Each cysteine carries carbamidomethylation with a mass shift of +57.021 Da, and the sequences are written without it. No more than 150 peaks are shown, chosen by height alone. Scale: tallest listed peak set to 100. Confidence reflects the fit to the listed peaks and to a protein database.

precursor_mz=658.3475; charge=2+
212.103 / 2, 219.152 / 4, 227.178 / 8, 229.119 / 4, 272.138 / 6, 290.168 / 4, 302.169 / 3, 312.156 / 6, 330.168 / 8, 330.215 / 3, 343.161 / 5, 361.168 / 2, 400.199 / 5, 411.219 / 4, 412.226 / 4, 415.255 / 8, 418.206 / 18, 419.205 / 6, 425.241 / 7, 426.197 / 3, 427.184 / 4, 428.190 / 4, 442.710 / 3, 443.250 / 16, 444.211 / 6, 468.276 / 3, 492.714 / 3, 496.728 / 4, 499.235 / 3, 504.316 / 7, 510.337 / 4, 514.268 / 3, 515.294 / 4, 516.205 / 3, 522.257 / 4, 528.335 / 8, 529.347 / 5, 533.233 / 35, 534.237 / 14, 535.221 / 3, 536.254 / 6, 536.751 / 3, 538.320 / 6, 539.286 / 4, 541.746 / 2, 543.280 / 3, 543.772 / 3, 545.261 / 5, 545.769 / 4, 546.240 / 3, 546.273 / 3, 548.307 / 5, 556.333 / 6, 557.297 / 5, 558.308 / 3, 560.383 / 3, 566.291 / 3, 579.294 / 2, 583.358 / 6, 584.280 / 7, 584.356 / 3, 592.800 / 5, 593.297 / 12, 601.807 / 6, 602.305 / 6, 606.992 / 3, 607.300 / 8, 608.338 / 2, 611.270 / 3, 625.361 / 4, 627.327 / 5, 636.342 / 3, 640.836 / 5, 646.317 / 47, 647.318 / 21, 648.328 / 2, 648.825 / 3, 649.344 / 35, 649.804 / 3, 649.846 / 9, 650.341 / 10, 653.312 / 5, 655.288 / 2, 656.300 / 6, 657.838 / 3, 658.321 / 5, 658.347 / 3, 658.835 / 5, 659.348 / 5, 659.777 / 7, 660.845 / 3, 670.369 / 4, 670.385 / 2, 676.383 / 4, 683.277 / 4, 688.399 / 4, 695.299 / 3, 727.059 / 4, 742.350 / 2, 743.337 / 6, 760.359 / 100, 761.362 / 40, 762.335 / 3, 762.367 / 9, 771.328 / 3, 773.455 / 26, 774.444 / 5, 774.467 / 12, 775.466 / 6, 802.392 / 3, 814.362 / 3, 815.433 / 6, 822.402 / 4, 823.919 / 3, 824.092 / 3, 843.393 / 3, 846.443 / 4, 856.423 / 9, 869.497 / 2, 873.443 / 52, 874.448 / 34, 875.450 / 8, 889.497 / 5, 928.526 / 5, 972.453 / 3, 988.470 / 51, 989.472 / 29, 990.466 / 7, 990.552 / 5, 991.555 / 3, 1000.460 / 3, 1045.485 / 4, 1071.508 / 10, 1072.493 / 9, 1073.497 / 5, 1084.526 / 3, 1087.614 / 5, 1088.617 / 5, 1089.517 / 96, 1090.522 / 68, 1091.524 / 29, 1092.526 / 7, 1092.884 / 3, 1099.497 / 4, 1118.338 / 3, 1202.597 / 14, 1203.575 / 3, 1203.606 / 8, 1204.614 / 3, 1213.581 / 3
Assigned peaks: 760.36 [y(6)], 1089.52 [y(9)], 1090.52 [y(9) 13C], 873.44 [y(7)], 988.47 [y(8)], 646.32 [y(5)], 761.36 [y(6) 13C], 533.23 [y(4)], 649.34 [precursor-H2O 2+], 874.45 [y(7) 13C], 989.47 [y(8) 13C], 1091.52 [y(9) 13C2], 647.32 [y(5) 13C], 418.21 [y(3)], 443.25 [b(4)], 1202.60 [y(10)], 534.24 [y(4) 13C], 593.30 [y(10)-NH3 2+], 1071.51 [y(9)-H2O], 649.85 [precursor-H2O 2+ 13C], 856.42 [y(7)-NH3], 762.37 [y(6) 13C2], 1072.49 [y(9)-NH3], 227.18 [b(2)], 330.17 [int. LTD], 875.45 [y(7) 13C2], 528.34 [a(5)], 415.26 [a(4)], 1203.61 [y(10) 13C], 425.24 [b(4)-H2O], 1092.53 [y(9) 13C3], 601.81 [y(10) 2+], 312.16 [int. LTD-H2O], 444.21 [int. TDLN], 602.31 [y(10) 2+ 13C], 272.14 [y(2)-NH3], 538.32 [b(5)-H2O], 536.25 [y(9)-H2O 2+], 743.34 [y(6)-NH3], 556.33 [b(5)], 592.80 [y(10)-H2O 2+], 343.16 [int. DLN], 545.26 [y(9) 2+], 1073.50 [y(9)-NH3 13C], 400.20 [y(3)-H2O], 670.37 [b(6)], 229.12 [int. DL], 1204.61 [y(10) 13C2], 536.75 [y(9)-H2O 2+ 13C], 516.21 [y(4)-NH3], 658.35 [precursor 2+], 742.35 [y(6)-H2O]
Interpretation: ILTDLNIDENR (0.99)
Modifications: none
Precursor mass error: +1.9 ppm
Share of listed intensity explained: 70%
Bonds covered: 8 of 10
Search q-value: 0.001
Observed mass: 1314.680 Da
Residues whose order the peaks leave open: E9-R11

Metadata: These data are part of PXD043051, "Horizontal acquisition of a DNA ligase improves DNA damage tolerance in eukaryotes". Origin (species): Adineta vaga. Recorded for this sample: material: whole animal soluble protein extract. Proteolysis: trypsin. Which instrument? timsTOF Pro.